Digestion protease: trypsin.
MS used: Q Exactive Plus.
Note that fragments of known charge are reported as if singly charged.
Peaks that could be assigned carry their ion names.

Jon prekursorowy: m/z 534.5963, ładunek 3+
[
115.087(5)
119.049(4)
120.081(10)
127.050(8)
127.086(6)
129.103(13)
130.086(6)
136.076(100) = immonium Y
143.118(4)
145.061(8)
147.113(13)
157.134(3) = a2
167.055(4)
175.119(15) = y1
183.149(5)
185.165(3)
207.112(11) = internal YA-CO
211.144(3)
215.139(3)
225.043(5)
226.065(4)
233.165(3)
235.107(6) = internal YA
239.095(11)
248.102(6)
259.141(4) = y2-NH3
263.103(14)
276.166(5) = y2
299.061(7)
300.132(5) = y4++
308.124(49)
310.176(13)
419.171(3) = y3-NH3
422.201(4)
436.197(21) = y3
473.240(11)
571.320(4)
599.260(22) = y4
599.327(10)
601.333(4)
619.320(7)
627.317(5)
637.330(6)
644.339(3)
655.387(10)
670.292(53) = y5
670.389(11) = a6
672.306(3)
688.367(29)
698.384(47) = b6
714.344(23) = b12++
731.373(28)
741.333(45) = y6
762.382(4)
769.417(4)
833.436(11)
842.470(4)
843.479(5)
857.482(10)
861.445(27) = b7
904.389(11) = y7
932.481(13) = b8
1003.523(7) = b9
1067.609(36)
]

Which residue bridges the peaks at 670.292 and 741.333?
With a residue mass of 71.037, alanine (A) matches the gap of 71.041.

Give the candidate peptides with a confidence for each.
ALREEVYAAYC(+57.02)TR, probability 99%

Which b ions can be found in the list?
b6, b7, b8, b9 and b12.

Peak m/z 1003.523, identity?
It is b9 at m/z 1003.523: the first 9 residues (ALREEVYAA), charge 1+.